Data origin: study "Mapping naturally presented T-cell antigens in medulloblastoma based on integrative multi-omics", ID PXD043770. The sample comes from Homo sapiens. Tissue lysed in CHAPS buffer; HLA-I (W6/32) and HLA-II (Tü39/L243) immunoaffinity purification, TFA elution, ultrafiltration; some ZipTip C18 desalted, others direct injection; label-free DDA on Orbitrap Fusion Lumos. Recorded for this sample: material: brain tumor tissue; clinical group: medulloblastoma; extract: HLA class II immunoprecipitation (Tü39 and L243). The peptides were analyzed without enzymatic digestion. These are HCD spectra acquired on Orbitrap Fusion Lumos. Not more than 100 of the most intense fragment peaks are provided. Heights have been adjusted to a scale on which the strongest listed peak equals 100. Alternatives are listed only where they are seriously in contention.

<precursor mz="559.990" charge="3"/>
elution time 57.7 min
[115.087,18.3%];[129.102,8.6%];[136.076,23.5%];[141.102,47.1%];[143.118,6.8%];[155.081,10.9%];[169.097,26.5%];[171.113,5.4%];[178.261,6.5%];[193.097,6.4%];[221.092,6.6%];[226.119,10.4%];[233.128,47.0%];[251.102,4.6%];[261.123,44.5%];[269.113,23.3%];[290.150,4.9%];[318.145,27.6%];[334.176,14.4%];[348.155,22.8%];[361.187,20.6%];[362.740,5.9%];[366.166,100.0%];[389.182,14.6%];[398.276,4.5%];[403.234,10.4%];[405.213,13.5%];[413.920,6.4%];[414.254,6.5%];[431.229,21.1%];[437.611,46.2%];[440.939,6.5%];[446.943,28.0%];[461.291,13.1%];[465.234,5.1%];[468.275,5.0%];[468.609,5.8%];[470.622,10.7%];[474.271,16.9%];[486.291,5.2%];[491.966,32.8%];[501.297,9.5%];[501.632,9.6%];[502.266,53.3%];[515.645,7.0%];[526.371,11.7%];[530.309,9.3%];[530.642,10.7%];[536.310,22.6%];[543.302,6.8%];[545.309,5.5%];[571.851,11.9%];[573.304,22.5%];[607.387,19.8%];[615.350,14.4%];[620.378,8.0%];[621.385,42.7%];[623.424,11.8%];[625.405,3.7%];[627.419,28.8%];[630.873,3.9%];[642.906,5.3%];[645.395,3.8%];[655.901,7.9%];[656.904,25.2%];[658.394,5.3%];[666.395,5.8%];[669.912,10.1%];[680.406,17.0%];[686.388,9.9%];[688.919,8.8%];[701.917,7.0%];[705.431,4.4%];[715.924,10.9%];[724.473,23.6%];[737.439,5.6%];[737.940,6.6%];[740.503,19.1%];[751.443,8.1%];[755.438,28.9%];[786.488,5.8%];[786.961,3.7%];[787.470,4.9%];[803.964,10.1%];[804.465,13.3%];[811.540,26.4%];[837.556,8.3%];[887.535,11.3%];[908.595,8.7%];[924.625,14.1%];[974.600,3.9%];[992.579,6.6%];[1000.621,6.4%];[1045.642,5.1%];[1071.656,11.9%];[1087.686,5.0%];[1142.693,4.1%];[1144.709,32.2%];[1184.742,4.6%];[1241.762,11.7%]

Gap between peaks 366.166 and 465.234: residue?
The peaks are 99.068 apart, matching valine (V) with residue mass 99.068.

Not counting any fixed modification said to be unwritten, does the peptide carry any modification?
Nope.

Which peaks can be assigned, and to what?
269.113 y2 +YS, 366.166 y3 +P, 465.234 y4 +V, 992.579 y9, 645.395 y12++ +LAI, 755.438 y14++ +GY, 803.964 y15++ +P, 536.310 y15+++, 169.097 b2 +AP, 226.119 b3 +G, 389.182 b4 +Y, 502.266 b5 +L, 573.304 b6 +A, 686.388 b7 +I, 1142.693 b11, 571.851 b11++, 656.904 b13++ +AV, 705.431 b14++ +P, 786.961 b15++ +Y, 251.102 y2-H2O, 348.155 y3-H2O, 141.102 a2, 361.187 a4, 474.271 a5, 545.309 a6, 658.394 a7, 318.145 internal PGY, 334.176 internal GYL, 398.276 internal KVAV, 405.213 internal GYLA, 431.229 internal PGYL, 615.350 internal PGYLAI, 136.076 imm Y, 787.470 b15++ iso1, 804.465 y15++ iso1

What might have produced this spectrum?
APGYLAITKKVAVPYS - very high